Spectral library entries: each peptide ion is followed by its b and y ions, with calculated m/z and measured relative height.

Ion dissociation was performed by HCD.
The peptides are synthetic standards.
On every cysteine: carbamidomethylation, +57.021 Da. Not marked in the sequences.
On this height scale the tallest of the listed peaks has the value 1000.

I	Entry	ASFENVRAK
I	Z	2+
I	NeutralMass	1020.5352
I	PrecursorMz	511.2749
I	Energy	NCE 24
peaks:
• 147.113 (70) = y(1)
• 159.076 (130) = b(2)
• 218.150 (70) = y(2)
• 358.706 (50) = y(6)(2+)
• 374.251 (120) = y(3)
• 432.240 (1000) = y(7)(2+)
• 435.187 (80) = b(4)
• 473.319 (90) = y(4)
• 475.756 (520) = y(8)(2+)
• 549.230 (40) = b(5)
• 587.362 (340) = y(5)
• 716.405 (460) = y(6)
• 804.400 (50) = b(7)
• 863.473 (320) = y(7)
• 875.437 (100) = b(8)

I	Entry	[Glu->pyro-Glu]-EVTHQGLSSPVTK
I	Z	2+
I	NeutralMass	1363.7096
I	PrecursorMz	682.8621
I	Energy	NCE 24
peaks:
• 147.113 (230) = y(1)
• 248.160 (620) = y(2)
• 444.282 (420) = y(4)
• 449.214 (540) = b(4)
• 527.288 (720) = y(10)(2+)
• 531.314 (180) = y(5)
• 577.273 (840) = b(5)
• 577.812 (400) = y(11)(2+)
• 609.809 (130) = b(12)(2+)
• 618.346 (370) = y(6)
• 634.294 (150) = b(6)
• 731.430 (140) = y(7)
• 747.378 (420) = b(7)
• 788.451 (1000) = y(8)
• 834.410 (160) = b(8)
• 916.510 (550) = y(9)
• 921.442 (270) = b(9)
• 1117.564 (490) = b(11)
• 1218.611 (190) = b(12)

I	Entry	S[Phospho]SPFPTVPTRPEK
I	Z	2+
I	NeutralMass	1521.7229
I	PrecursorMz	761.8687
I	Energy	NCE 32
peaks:
• 147.113 (20) = y(1)
• 352.090 (20) = b(3)
• 413.743 (10) = y(7)(2+)
• 499.159 (10) = b(4)
• 512.793 (360) = y(9)(2+)
• 586.327 (30) = y(10)(2+)
• 630.357 (10) = y(5)
• 634.854 (130) = y(11)(2+)
• 678.370 (40) = y(12)(2+)
• 727.410 (700) = y(6)
• 826.478 (100) = y(7)
• 927.526 (90) = y(8)
• 1024.579 (1000) = y(9)
• 1171.647 (550) = y(10)
• 1268.700 (20) = y(11)

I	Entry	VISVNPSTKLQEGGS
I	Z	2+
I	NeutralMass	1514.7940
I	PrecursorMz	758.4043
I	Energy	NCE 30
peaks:
• 106.050 (30) = y(1)
• 163.071 (40) = y(2)
• 213.160 (430) = b(2)
• 220.093 (20) = y(3)
• 300.192 (370) = b(3)
• 349.135 (70) = y(4)
• 399.260 (60) = b(4)
• 477.194 (30) = y(5)
• 502.256 (150) = y(10)(2+)
• 513.303 (90) = b(5)
• 559.278 (60) = y(11)(2+)
• 590.278 (50) = y(6)
• 652.328 (30) = y(13)(2+)
• 718.373 (80) = y(7)
• 819.421 (90) = y(8)
• 906.453 (120) = y(9)
• 1003.505 (1000) = y(10)
• 1039.615 (50) = b(10)
• 1117.548 (440) = y(11)
• 1167.673 (70) = b(11)
• 1216.617 (60) = y(12)
• 1303.649 (240) = y(13)

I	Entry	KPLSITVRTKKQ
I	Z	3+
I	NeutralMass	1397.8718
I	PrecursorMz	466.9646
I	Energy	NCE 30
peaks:
• 147.076 (160) = y(1)
• 226.155 (40) = b(2)
• 275.171 (70) = y(2)
• 339.239 (10) = b(3)
• 430.769 (20) = y(7)(2+)
• 487.311 (20) = y(8)(2+)
• 498.814 (20) = b(9)(2+)
• 504.314 (10) = y(4)
• 530.827 (200) = y(9)(2+)
• 562.861 (170) = b(10)(2+)
• 587.369 (250) = y(10)(2+)
• 626.909 (110) = b(11)(2+)
• 635.896 (1000) = y(11)(2+)
• 660.415 (20) = y(5)
• 759.484 (30) = y(6)
• 860.531 (80) = y(7)
• 973.615 (40) = y(8)
• 996.620 (50) = b(9)
• 1060.647 (120) = y(9)
• 1124.715 (30) = b(10)
• 1173.731 (20) = y(10)

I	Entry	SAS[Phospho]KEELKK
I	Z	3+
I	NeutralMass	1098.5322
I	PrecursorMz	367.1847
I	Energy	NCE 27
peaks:
• 147.113 (1000) = y(1)
• 159.076 (590) = b(2)
• 194.650 (600) = y(3)(2+)
• 259.171 (70) = y(4)(2+)
• 275.208 (410) = y(2)
• 387.740 (170) = y(6)(2+)
• 388.292 (260) = y(3)
• 471.239 (130) = y(7)(2+)
• 506.757 (60) = y(8)(2+)
• 517.334 (190) = y(4)
• 646.377 (480) = y(5)

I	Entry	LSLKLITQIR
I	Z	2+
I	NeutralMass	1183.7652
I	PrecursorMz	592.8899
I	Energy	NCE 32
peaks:
• 175.119 (90) = y(1)
• 201.123 (110) = b(2)
• 288.203 (30) = y(2)
• 314.207 (20) = b(3)
• 416.262 (40) = y(3)
• 436.290 (290) = y(7)(2+)
• 442.302 (100) = b(4)
• 492.832 (170) = y(8)(2+)
• 517.309 (320) = y(4)
• 536.348 (240) = y(9)(2+)
• 555.386 (160) = b(5)
• 630.393 (630) = y(5)
• 668.471 (50) = b(6)
• 743.477 (1000) = y(6)
• 769.518 (10) = b(7)
• 871.572 (340) = y(7)
• 897.577 (10) = b(8)
• 984.656 (80) = y(8)
• 1071.688 (30) = y(9)